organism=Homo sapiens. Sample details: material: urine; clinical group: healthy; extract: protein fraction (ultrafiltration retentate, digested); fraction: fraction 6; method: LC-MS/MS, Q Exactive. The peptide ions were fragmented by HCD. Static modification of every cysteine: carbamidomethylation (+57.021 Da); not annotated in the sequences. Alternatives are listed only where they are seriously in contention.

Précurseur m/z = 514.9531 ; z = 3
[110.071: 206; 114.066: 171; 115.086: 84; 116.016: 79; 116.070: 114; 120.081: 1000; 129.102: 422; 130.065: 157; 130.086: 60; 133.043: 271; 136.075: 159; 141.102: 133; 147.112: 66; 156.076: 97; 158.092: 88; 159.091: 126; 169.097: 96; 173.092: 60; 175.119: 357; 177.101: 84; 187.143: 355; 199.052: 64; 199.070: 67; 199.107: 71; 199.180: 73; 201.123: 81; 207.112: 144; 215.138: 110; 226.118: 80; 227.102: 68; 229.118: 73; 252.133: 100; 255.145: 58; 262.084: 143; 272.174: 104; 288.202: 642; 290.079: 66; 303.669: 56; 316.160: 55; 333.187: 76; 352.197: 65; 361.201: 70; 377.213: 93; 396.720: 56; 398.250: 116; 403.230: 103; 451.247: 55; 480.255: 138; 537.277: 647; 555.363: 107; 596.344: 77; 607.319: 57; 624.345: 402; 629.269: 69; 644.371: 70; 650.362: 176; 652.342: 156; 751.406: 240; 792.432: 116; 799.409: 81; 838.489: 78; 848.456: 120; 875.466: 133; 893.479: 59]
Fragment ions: imm F = 120.081, y5 = 537.277, b5 = 624.345, y1 = 175.119, internal TL-CO = 187.143, y7 = 751.406, y6 = 650.362, y4 = 480.255, internal PA-CO = 141.102, b8-H2O = 875.466, b7 = 792.432, b3 = 398.250, internal TL = 215.138, internal PA = 169.097, y1-NH3 = 158.092, y3 = 333.187, internal PE-CO = 199.107, b6++ = 361.201, internal PE = 227.102, b6-H2O++ = 352.197, internal AT = 173.092, b8 = 893.479, b5-NH3 = 607.319, b7++ = 396.720, b5-H2O++ = 303.669, y9-H2O++ = 451.247, y3-NH3 = 316.160
Interpretation: QRLPEPATLGFSAR
Probability: 0.99
Modified residues: none
Chemical formula: C68H111N21O20
Theoretical neutral mass: 1541.8314 Da
Cleavages seen: 9 of 13
Protein: Neural proliferation differentiation and control protein 1 (NPDC1, Q9NQX5)
Taxon: Homo sapiens
Observed mass: 1541.837 Da